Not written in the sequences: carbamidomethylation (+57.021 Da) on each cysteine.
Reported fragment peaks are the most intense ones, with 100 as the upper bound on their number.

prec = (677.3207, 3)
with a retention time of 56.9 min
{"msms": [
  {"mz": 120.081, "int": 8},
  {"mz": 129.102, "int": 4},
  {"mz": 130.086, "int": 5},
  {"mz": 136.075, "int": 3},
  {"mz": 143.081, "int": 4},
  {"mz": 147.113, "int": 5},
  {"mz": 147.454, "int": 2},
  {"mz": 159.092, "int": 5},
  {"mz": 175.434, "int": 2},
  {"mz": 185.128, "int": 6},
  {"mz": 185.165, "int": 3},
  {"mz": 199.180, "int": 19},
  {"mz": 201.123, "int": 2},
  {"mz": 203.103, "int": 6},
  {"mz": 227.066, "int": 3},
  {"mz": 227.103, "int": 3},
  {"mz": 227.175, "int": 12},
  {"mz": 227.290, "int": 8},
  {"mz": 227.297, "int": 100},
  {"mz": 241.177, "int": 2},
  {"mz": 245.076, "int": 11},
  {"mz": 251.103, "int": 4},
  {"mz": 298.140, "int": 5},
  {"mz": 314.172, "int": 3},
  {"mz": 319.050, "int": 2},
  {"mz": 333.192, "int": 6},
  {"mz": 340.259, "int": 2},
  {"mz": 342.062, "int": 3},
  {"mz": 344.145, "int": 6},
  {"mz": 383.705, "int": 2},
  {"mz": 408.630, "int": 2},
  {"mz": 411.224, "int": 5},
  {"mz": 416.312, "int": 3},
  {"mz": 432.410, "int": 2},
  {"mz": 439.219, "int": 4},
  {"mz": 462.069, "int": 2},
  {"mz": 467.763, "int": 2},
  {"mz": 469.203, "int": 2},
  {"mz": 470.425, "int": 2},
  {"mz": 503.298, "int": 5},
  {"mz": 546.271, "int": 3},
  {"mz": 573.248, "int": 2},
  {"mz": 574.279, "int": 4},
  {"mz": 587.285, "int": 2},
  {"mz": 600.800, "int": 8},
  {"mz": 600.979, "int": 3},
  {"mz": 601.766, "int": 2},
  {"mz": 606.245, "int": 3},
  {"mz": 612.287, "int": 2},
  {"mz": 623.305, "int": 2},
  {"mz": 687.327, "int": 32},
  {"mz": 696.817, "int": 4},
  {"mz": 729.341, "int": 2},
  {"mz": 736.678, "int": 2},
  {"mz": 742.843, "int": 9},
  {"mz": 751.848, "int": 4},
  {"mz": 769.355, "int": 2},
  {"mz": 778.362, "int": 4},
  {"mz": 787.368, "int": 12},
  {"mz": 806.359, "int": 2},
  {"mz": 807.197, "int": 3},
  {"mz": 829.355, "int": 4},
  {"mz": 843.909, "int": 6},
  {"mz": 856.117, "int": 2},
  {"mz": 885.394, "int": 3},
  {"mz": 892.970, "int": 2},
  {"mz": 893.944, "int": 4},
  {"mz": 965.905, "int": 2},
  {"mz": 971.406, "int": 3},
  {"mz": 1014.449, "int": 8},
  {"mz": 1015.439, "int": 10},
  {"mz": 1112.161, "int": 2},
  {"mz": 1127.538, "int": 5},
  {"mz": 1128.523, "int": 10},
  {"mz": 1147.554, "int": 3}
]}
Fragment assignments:
147.113  y1 +K
333.192  y2 +W
503.298  y4 +GI
1147.554  y10
574.279  y10^2+
687.327  y12^2+ +PE
751.848  y13^2+ +E
787.368  y14^2+ +A
843.909  y15^2+ +I
245.076  b2 +ED
344.145  b3 +V
129.102  y1-H2O
130.086  y1-NH3
742.843  y13-H2O^2+
778.362  y14-H2O^2+
227.066  b2-H2O
439.219  b4-H2O
298.140  AEP internal
314.172  IAE internal
411.224  IAEP internal
120.081  F immonium
159.092  W immonium
Putative IDs: {"EDVIAEPEGTHSFDGIWK": 0.99}
Monoisotopic mass: 2028.9429 Da | Precursor error: -1.3 ppm | Bond coverage: 9 of 17 | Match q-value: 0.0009 | Taxon: Homo sapiens | Cleavage: one end was not made by the enzyme | Order not fixed by the main ion series: E1-D2, P7-E8, G9-D14, G15-I16

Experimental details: Species of origin: Homo sapiens. Peptides were produced with trypsin as the protease. Setup: Orbitrap Exploris 480, HCD.